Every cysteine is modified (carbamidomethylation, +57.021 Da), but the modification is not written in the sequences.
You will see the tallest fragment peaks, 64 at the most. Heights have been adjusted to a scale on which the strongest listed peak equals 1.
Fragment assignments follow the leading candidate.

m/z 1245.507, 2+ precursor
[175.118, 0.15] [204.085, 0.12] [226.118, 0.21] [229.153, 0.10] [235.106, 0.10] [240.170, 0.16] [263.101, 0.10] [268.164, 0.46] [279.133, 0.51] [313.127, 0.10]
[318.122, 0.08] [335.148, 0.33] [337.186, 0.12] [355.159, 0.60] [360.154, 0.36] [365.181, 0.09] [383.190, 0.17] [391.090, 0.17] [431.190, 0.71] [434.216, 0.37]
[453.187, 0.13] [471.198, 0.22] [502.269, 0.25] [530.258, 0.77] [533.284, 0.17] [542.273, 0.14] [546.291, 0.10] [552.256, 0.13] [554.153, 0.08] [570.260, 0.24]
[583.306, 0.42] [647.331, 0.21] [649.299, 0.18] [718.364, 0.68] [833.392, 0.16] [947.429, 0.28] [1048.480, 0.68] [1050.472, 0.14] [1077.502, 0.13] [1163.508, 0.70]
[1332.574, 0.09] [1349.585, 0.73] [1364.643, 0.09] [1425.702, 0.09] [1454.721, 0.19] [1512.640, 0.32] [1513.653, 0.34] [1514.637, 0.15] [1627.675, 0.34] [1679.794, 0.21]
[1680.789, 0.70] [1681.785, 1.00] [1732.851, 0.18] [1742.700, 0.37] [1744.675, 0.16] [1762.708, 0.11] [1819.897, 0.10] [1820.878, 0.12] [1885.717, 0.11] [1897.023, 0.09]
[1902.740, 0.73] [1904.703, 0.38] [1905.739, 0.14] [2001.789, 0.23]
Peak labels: y11+ (1349.59); y15+ (1902.74); y10+ (1163.51); y6+ (718.36); y9+ (1048.48); y3+ (434.22); y14+ (1742.70); y12+ isotope (1513.65); y13+ (1627.68); y2+ (335.15); y12+ (1512.64); y8+ (947.43); b6-H2O+ (570.26); y16+ (2001.79); b5-H2O+ (471.20); y5+ (647.33); y4+ (533.28); int. CDD (391.09); y7+ (833.39); y1+ (175.12); y15-NH3+ (1885.72); b3-H2O+ (313.13); int. CDDY (554.15); y2-NH3+ (318.12)
Hits:
* GSWGTVCDDYWDTNDANVVCR, 99%
Chemical formula: C104H148N30O38S2 | Calculated monoisotopic mass: 2489.0012 Da | Intensity explained: 44% | Bond coverage: 16 of 20 | Source protein: Scavenger receptor cysteine-rich domain-containing protein DMBT1 (DMBT1, Q9UGM3) | Taxon: Homo sapiens | Order not shown by the fragments: G1-T5

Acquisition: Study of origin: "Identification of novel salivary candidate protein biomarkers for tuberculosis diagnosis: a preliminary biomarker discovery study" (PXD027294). Sample species: Homo sapiens. Conditions of this sample: material: saliva. Peptides were generated by digestion with trypsin. Precursors were fragmented using HCD; instrument: Q Exactive.